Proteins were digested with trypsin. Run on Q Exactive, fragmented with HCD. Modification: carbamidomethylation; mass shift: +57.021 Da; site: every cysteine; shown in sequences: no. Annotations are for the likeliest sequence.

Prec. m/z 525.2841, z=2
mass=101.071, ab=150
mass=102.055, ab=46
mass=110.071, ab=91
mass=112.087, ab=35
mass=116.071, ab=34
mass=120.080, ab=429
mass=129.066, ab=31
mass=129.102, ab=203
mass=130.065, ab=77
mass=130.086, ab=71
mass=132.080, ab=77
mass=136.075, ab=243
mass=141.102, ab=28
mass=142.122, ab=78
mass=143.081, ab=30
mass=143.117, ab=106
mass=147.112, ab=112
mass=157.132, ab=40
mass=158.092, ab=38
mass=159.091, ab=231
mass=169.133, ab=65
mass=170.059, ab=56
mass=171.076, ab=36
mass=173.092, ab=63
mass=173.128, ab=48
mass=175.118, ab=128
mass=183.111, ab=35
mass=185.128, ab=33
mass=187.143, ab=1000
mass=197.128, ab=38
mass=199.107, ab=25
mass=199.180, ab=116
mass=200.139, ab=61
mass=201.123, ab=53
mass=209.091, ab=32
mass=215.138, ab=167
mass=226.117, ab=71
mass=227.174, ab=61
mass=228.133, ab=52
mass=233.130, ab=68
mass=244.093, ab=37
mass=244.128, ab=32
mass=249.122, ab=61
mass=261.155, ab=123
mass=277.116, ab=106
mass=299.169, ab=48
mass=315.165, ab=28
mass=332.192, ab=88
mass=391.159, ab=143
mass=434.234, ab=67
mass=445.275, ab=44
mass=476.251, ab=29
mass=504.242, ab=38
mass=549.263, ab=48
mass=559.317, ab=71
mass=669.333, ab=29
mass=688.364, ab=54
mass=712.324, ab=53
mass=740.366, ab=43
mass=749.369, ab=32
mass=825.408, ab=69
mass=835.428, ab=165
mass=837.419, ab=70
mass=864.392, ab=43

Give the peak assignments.
imm. E at 102.055, imm. F at 120.080, y1-H2O at 129.102, y1-NH3 at 130.086, y1 at 147.112, internal LA-CO at 157.132, internal LA at 185.128, a2 at 187.143, b2-H2O at 197.128, internal NL-CO at 200.139, b2 at 215.138, internal NL at 228.133, internal EN at 244.093, y2-NH3 at 244.128, internal FE-CO at 249.122, y2 at 261.155, internal FE at 277.116, internal NLA at 299.169, y3-NH3 at 315.165, y3 at 332.192, internal FEN at 391.159, y4 at 445.275, internal IFEN at 504.242, y5 at 559.317, y6 at 688.364, y7 at 835.428

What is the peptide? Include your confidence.
TIFENLANK
Probability correct: 0.99
Alternatives: -

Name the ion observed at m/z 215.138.
The ion b2 accounts for m/z 215.138: the first 2 residues (TI), charge 1+.

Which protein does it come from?
Serotransferrin (TF, P02787, Homo sapiens), residues 228 to 236.

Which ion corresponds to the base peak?
Ion: a2. m/z: 187.143. Corresponds to the first 2 residues (TI), charge 1+, minus CO.